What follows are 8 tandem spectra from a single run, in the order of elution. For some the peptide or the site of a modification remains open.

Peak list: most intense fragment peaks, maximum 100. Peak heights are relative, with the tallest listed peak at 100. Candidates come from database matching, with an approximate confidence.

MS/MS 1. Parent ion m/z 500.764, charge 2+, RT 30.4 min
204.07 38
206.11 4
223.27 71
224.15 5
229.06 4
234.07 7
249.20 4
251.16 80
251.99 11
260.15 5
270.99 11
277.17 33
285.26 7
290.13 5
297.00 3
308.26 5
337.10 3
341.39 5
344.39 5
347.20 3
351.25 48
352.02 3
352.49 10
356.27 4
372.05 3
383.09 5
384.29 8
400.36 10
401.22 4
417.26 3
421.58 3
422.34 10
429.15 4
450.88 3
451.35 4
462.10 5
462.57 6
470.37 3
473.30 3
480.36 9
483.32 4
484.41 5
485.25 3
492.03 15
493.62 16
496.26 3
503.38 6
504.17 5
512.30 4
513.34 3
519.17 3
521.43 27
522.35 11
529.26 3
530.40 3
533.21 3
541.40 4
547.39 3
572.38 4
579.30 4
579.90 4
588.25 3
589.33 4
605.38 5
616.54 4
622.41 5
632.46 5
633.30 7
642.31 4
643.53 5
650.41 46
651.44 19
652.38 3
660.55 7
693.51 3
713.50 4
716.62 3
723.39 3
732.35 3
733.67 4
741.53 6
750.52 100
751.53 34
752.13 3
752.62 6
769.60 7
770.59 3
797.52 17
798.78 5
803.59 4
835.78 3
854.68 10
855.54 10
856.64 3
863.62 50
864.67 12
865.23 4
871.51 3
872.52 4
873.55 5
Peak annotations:
204.07,y2
351.25,y3
480.36,y4
693.51,y6
750.52,y7
863.62,y8
251.16,b2
308.26,b3
422.34,b4
521.43,b5
650.41,b6
797.52,b7
854.68,b8
503.38,b5-H2O
632.46,b6-H2O
223.27,a2
492.03,parent-H2O²⁺
522.35,b5 13C
651.44,b6 13C
751.53,y7 13C
864.67,y8 13C
Possible peptides:
  HLGNVEFGK	99%
Mods: none; Cleavages seen: 8 of 8; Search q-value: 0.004

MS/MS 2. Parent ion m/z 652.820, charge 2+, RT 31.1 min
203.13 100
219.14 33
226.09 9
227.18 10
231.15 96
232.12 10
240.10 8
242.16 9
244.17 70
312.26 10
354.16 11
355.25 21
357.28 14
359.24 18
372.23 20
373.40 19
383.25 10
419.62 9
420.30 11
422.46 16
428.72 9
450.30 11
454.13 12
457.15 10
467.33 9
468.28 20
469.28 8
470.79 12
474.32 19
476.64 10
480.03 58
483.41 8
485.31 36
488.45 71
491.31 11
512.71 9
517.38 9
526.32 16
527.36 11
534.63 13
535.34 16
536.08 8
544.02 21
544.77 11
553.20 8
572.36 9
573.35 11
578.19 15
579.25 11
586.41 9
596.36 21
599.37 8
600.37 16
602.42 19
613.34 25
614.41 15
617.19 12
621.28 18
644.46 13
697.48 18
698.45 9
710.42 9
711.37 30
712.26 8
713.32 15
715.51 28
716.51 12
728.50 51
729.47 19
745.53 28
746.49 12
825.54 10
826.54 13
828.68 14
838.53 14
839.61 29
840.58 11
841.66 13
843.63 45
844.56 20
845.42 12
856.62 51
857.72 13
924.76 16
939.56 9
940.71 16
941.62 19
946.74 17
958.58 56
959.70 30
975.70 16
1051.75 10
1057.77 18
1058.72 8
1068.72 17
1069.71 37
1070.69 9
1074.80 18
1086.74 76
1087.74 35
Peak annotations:
219.14,y2
946.74,y8
1074.80,y9
231.15,b2
359.24,b3
474.32,b4
602.42,b5
715.51,b6
843.63,b7
958.58,b8
480.03,b8²⁺
1086.74,b9
697.48,b6-H2O
825.54,b7-H2O
826.54,b7-NH3
203.13,a2
716.51,b6 13C
844.56,b7 13C
959.70,b8 13C
1087.74,b9 13C
Possible peptides:
  TEQDKLQDQIS	99%
Mods: none; Cleavages seen: 8 of 10; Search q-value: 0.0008

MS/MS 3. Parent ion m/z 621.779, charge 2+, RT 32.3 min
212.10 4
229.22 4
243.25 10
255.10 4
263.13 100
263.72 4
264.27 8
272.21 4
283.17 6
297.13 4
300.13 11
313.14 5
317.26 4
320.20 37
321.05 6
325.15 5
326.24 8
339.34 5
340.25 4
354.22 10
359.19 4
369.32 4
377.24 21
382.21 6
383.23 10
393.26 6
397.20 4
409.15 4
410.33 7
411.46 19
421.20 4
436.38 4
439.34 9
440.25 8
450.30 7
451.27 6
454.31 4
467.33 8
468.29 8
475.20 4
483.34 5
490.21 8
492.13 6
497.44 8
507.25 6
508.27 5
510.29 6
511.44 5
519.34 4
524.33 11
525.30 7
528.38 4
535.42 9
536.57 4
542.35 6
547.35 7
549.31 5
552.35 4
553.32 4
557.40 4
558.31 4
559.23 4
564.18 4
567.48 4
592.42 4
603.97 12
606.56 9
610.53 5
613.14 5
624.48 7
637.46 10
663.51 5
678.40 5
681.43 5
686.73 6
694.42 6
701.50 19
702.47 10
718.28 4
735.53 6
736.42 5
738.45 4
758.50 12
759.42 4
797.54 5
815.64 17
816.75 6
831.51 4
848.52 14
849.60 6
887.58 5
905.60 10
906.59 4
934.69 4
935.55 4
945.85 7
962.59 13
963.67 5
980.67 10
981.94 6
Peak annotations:
263.13,y2
320.20,y3
377.24,y4
490.21,y5
547.35,y6
701.50,y8
758.50,y9
815.64,y10
243.25,b3
300.13,b4
542.35,b8
980.67,b14
283.17,b4-NH3
410.33,b6-H2O
467.33,b7-H2O
524.33,b8-H2O
678.40,b10-H2O
848.52,b12-H2O
905.60,b13-H2O
962.59,b14-H2O
272.21,a4
702.47,y8 13C
759.42,y9 13C
816.75,y10 13C
963.67,b14-H2O 13C
Possible peptides:
  GGQGGAGGPGGLGGPM[Oxidation]	99%
Mods: oxidation on M16; Cleavages seen: 10 of 15; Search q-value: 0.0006

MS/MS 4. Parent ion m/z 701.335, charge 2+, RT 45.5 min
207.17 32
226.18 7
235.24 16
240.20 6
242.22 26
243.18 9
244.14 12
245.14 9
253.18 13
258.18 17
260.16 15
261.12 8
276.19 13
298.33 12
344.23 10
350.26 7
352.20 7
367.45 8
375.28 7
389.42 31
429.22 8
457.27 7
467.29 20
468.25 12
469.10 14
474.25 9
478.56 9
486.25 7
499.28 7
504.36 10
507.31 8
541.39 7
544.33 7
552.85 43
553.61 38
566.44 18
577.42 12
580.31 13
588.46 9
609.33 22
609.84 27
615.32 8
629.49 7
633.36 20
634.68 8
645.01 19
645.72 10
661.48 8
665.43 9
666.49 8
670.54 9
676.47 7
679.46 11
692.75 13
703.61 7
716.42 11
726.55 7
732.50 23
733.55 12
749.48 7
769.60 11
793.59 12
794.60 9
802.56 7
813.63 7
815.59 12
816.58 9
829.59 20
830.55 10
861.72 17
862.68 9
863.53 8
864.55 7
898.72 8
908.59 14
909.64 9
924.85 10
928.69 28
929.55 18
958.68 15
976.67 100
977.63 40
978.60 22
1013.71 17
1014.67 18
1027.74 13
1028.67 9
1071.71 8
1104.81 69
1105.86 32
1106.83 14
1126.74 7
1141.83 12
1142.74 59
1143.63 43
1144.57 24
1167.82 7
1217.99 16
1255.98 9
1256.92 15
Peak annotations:
260.16,y2
375.28,y3
474.25,y4
235.24,b2
350.26,b3
577.42,b5
676.47,b6
813.63,b7
1142.74,b10
242.22,y2-H2O
457.27,y4-NH3
207.17,a2
1143.63,b10 13C
Possible peptides:
  AYDQVVHDVDLQ	90%
Mods: none; Cleavages seen: 8 of 11; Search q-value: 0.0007

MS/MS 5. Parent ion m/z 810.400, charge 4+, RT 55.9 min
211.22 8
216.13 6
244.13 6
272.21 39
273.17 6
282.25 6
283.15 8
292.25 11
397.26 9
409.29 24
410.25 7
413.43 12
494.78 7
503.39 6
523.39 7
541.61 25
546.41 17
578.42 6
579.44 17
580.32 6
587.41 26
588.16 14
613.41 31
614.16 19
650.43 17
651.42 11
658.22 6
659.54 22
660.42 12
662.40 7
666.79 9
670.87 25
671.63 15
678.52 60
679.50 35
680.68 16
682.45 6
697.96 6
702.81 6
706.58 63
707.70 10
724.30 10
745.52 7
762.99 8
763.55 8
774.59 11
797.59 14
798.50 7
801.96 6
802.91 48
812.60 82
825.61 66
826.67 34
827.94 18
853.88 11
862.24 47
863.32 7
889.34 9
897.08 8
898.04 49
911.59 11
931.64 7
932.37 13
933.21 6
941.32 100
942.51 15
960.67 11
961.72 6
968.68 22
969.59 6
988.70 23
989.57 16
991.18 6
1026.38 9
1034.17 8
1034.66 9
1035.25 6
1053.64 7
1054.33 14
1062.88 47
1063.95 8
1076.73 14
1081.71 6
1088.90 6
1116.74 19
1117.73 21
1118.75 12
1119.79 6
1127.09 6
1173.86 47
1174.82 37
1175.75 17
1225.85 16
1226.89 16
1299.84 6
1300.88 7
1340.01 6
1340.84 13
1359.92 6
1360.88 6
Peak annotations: none
Possible peptides: unknown

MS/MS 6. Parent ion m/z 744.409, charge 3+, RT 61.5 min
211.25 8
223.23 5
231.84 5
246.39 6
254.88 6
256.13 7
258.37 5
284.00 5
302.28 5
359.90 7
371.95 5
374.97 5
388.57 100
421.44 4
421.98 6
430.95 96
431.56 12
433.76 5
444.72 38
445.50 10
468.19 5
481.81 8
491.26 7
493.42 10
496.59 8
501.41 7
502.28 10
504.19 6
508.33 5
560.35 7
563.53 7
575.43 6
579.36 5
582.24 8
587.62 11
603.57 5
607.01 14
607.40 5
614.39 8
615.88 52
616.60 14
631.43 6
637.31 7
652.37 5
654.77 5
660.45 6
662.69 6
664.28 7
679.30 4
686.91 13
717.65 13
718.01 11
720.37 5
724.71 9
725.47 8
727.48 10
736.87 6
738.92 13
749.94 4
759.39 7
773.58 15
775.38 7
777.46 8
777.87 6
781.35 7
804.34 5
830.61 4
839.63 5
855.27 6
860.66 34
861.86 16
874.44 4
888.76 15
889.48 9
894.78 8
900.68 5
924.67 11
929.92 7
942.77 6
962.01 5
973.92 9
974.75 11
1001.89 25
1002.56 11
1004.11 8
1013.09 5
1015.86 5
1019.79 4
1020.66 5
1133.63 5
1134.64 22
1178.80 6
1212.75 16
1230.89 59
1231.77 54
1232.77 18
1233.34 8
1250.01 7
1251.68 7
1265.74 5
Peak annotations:
1230.89,y11
615.88,y11²⁺
603.57,b5
388.57,b7²⁺
888.76,b8
444.72,b8²⁺
1001.89,b9
860.66,a8
1231.77,y11 13C
Possible peptides:
  RVPHLDGILPN[Deamidated]GNFEITPLK	40%
  RVPHLDGILPNGN[Deamidated]FEITPLK	40%

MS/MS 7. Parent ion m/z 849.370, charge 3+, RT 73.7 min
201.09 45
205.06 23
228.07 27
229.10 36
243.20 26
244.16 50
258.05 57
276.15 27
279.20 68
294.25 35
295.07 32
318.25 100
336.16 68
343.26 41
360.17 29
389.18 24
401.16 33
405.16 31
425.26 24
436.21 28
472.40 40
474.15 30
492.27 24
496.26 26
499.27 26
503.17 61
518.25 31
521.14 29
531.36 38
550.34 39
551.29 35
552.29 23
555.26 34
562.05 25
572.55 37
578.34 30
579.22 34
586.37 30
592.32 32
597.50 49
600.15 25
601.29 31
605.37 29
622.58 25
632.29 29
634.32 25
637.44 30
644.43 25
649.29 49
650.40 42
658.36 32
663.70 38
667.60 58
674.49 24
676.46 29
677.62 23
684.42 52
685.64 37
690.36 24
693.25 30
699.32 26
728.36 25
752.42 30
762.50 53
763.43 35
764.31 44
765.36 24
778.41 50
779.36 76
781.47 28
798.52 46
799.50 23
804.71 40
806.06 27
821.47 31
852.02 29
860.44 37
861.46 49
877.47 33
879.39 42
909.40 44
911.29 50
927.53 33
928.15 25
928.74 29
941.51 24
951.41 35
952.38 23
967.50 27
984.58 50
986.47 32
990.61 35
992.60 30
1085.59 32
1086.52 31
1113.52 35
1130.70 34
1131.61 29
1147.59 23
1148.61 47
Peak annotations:
279.20,y2
336.16,b3
499.27,b4
684.42,b6
798.52,b7
927.53,b8
984.58,b9
1147.59,b10
752.42,b13²⁺
860.44,b15²⁺
781.47,b7-NH3
967.50,b9-NH3
799.50,b7 13C
Possible peptides:
  STFYNANEGYLDQDTGSFGAEIF	90%
Mods: none; Cleavages seen: 10 of 22; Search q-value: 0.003

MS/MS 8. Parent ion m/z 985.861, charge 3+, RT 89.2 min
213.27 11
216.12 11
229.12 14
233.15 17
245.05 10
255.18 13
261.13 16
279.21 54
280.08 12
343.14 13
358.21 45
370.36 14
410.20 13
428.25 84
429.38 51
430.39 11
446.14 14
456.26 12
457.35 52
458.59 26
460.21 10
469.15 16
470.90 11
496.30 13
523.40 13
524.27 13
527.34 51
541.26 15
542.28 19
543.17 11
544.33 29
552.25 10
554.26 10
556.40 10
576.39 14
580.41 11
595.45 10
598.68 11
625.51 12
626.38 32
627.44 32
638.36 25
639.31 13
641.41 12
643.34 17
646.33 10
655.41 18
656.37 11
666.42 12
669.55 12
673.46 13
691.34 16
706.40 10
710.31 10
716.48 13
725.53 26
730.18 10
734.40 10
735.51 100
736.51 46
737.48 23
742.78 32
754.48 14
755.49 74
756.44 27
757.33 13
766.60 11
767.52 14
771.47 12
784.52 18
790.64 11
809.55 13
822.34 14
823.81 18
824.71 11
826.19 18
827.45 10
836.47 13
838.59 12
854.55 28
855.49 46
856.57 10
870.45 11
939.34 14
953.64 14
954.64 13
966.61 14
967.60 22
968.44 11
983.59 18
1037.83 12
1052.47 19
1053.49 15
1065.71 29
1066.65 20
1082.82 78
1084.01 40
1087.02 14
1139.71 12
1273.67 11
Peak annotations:
279.21,y2
638.36,y5
735.51,y6
213.27,b2
428.25,b4
655.41,b6
784.52,b7
855.49,b8
983.59,b9
755.49,b14²⁺
854.55,b16²⁺
627.44,a6
827.45,a8
523.40,b5-H2O or y4-H2O
541.26,y4 or b5
639.31,y5 13C
736.51,y6 13C
856.57,b8 13C
Possible peptides:
  IVNTLNEAQVPSQDVVEVVVSPPYVFL	90%
Mods: none; Cleavages seen: 11 of 26; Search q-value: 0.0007

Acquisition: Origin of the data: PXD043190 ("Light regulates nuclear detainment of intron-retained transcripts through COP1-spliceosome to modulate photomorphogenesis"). This sample is of Arabidopsis thaliana origin. The study asks how light and the E3 ligase COP1 control intron retention and nuclear detainment of intron-retained transcripts through the spliceosome during Arabidopsis seedling photomorphogenesis. For this proteomics part, tagged dominant cop1-6 suppressor proteins (DCS1–DCS6) were immunoprecipitated from overexpression lines, and co-purified proteins were identified to define the DCS interactomes and their links to the spliceosome. Recorded for this sample: genotype: DCS4 overexpression (Flag tag); treatment: immunoprecipitation bait DCS4 (Flag tag). The protein sample was treated with trypsin for digestion. Run on Orbitrap Fusion, fragmented with HCD. Low-resolution MS/MS; allow 0.5 m/z on fragment masses.